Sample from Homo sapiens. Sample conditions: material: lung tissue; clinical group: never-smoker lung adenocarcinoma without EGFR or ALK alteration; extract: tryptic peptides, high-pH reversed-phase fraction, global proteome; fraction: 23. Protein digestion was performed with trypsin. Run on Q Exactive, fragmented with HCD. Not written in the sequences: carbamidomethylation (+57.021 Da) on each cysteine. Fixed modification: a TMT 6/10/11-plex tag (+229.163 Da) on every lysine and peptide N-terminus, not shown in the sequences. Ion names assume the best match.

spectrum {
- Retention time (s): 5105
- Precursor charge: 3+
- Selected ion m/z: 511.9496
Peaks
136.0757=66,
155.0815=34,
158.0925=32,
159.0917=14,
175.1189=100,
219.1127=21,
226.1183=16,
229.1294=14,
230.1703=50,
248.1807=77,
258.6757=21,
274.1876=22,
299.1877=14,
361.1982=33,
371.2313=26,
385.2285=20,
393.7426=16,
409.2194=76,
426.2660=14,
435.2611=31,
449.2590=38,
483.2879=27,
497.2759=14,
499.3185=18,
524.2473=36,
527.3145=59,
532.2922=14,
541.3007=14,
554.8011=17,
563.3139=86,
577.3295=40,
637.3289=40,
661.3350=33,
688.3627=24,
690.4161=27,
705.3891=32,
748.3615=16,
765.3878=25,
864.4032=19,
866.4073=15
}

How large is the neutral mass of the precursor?
The value is 1532.827 Da, the product of (m/z − 1.00728) and 3.

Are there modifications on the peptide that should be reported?
Modifications to report: none.

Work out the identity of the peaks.
136.0757 = imm Y | 158.0925 = y1-NH3+ | 175.1189 = y1+ | 226.1183 = internal PQ | 229.1294 = y2-NH3+ | 230.1703 = tag ion | 385.2285 = b5++ | 409.2194 = y3+ | 426.2660 = b2-NH3+ | 449.2590 = b6++ | 524.2473 = y4+ | 527.3145 = b3-NH3+ | 554.8011 = b8-NH3++ | 563.3139 = b8++ | 637.3289 = y5+ | 748.3615 = y6-NH3+ | 765.3878 = y6+

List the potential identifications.
RGTPQQIDYAR
Confidence in the match: very strong, 98%
Other possibilities: none close